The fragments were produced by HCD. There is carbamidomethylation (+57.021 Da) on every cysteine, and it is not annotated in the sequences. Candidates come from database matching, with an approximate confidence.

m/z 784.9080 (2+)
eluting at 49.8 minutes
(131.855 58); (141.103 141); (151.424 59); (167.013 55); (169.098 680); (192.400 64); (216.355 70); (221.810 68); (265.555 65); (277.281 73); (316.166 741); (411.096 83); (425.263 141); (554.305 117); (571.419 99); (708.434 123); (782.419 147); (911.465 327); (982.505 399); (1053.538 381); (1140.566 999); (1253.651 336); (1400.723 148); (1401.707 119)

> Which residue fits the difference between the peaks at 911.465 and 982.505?
Difference 71.040, in line with alanine (A) (residue mass 71.037).

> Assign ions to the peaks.
425.263 is y3 +HLR, 554.305 is y4 +E, 782.419 is y6 +VE, 911.465 is y7 +E, 982.505 is y8 +A, 1053.538 is y9 +A, 1140.566 is y10 +S, 1253.651 is y11 +L, 1400.723 is y12 +F, 169.098 is b2 +PA, 316.166 is b3 +F, 141.103 is a2

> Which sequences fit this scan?
PAFLSAAEVEEHLR, firm, 99%

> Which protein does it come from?
Ketimine reductase mu-crystallin (CRYM, Q14894), residues 5 to 18.

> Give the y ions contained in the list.
y3, y4, y6, y7, y8, y9, y10, y11 and y12.